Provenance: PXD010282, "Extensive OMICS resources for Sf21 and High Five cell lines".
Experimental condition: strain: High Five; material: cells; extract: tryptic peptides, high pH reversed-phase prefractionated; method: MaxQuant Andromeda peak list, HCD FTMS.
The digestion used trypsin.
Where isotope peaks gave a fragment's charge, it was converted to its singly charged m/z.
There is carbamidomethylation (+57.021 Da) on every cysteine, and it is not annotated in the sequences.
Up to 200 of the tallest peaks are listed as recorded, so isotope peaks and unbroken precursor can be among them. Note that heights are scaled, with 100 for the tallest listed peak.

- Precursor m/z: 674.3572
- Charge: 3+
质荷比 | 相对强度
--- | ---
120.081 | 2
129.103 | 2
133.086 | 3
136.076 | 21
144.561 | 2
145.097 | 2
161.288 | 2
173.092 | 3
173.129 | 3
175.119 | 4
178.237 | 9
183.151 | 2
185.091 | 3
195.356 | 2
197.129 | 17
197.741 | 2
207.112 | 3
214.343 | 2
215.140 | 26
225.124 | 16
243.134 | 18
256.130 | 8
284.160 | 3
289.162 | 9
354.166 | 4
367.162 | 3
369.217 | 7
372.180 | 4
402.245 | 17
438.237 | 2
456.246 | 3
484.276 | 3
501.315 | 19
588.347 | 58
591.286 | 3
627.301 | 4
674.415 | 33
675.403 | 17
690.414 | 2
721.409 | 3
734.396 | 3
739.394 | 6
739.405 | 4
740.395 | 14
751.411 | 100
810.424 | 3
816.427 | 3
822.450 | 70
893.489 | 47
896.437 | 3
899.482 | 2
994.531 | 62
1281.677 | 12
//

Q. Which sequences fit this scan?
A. ELEPSALSSLTAAYSVLNR (very high, 99%)

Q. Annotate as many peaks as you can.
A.
mz,ion
175.119,y1
289.162,y2
402.245,y3
501.315,y4
588.347,y5
751.411,y6
822.450,y7
893.489,y8
994.531,y9
1281.677,y12
243.134,b2
372.180,b3
627.301,b6
438.237,y8-H2O^2
225.124,b2-H2O
354.166,b3-H2O
896.437,b9-H2O
215.140,a2
145.097,int TA-CO
173.092,int TA
185.091,int PS
256.130,int PSA
456.246,int PSALS
136.076,Y immonium

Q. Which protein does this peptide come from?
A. Histone PARylation factor 1 (LOC113508537, A0A7E5X2L5, Trichoplusia ni), residues 374 to 392.

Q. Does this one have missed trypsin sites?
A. No missed sites.

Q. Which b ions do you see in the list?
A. b2, b3 and b6.